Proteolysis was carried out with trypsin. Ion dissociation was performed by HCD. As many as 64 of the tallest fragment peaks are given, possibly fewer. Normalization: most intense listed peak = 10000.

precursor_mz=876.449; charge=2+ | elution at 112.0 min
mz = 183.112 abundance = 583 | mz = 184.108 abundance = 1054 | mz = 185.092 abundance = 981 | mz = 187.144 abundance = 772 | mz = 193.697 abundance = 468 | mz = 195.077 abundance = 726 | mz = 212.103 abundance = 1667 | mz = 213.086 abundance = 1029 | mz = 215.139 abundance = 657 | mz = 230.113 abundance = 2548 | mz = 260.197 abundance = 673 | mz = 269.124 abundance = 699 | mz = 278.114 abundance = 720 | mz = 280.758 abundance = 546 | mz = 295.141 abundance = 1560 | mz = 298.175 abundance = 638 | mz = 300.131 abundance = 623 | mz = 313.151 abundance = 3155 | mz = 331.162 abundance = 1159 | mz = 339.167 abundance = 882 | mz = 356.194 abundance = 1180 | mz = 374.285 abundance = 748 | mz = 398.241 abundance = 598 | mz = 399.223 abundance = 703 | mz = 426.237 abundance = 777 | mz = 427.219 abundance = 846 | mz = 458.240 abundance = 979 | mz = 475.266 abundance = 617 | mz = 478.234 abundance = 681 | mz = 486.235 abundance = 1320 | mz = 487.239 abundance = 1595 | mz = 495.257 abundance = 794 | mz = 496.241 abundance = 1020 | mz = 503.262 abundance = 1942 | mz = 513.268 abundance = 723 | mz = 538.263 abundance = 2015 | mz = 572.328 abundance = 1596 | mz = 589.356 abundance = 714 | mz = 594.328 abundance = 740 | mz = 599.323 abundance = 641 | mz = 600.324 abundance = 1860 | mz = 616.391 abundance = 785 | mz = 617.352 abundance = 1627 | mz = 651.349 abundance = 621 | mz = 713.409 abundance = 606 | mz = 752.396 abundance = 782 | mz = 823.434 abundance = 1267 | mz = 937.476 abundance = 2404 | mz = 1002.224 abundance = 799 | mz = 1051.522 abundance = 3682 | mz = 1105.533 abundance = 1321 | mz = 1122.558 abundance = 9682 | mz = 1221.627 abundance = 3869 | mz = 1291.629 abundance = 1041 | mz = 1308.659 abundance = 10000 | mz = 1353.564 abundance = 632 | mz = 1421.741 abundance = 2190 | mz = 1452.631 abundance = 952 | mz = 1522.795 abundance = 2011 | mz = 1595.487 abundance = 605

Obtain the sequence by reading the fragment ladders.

Precursor record: m/z 876.449 | charge 2+ | neutral mass 1750.883 Da.

y-ion series, C-terminus onward, starting at 19.018 (water plus a proton):
y(n) 538.263: +519.245 = a stretch of undetermined residues
y(n) 651.349: +113.086 = L/I
y(n) 752.396: +101.047 = T
y(n) 823.434: +71.038 = A
y(n) 937.476: +114.042 = N
y(n) 1051.522: +114.046 = N
y(n) 1122.558: +71.036 = A
y(n) 1221.627: +99.069 = V
y(n) 1308.659: +87.032 = S
y(n) 1421.741: +113.082 = L/I
y(n) 1522.795: +101.054 = T
The gap from the last y ion to the whole peptide (MH+) is 229.10, which corresponds to a gap that fits Q + T (order open)

Reading from the N-terminal end, the b series starts at a proton (1.007):
b2 230.113: +229.106 = a gap that fits Q + T (order open)
b3 331.162: +101.049 = T

Together the steps give [229.106]TLSVANNATL[519.245], with each open stretch written as its mass. L is written for L/I.

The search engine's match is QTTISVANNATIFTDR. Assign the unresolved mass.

- QT: calculated 229.106, observed 229.106
- FTDR: calculated 519.244, observed 519.245
The whole peptide comes to 1750.885 Da, against 1750.883 measured.

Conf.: confident
Identified fragments: 538.26 y4 | 651.35 y5 | 752.40 y6 | 823.43 y7 | 937.48 y8 | 1051.52 y9 | 1122.56 y10 | 1221.63 y11 | 1308.66 y12 | 1421.74 y13 | 1522.80 y14 | 230.11 b2 | 331.16 b3 | 1105.53 y10-17 | 1291.63 y12-17 | 212.10 b2-18 | 213.09 b2-17 | 313.15 b3-18 | 426.24 b4-18 | 427.22 b4-17 | 513.27 b5-18 | 187.14 int TI-28 | 215.14 int TI | 300.13 int ANN